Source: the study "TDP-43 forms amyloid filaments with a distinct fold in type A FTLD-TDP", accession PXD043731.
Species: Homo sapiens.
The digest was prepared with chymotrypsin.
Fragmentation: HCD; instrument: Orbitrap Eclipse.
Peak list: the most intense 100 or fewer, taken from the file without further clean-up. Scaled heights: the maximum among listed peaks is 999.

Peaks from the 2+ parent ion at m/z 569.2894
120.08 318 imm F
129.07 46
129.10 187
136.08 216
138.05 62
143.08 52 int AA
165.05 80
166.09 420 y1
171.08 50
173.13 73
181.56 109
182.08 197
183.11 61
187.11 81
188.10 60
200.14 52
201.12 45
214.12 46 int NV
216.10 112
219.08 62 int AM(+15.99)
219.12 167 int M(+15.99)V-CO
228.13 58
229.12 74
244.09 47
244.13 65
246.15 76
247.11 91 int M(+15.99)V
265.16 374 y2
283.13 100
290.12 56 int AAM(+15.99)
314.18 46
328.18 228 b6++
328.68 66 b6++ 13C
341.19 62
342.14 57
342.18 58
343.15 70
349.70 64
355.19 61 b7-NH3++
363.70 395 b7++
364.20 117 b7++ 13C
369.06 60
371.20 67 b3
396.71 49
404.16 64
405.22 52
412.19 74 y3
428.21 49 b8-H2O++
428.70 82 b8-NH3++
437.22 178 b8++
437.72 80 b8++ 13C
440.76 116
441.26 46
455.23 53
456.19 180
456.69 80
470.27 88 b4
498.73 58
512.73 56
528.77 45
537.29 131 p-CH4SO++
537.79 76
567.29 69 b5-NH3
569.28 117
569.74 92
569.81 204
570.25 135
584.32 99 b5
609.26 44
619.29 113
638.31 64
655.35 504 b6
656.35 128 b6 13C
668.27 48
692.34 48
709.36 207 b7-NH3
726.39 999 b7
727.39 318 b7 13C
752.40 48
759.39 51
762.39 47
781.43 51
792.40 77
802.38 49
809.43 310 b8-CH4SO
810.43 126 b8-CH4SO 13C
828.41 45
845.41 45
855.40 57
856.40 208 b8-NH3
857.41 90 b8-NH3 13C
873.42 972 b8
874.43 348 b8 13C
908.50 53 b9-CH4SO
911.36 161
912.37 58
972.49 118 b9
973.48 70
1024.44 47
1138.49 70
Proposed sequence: KQNVNAAM(+15.99)VF [high]
PTMs: oxidation on M8 | Theoretical neutral mass: 1136.5648 Da | Intensity explained: 61% | Bond coverage: 7 of 9 | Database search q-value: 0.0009 | Specificity: one end was not made by the enzyme | Stretches of unproven order: K1-N3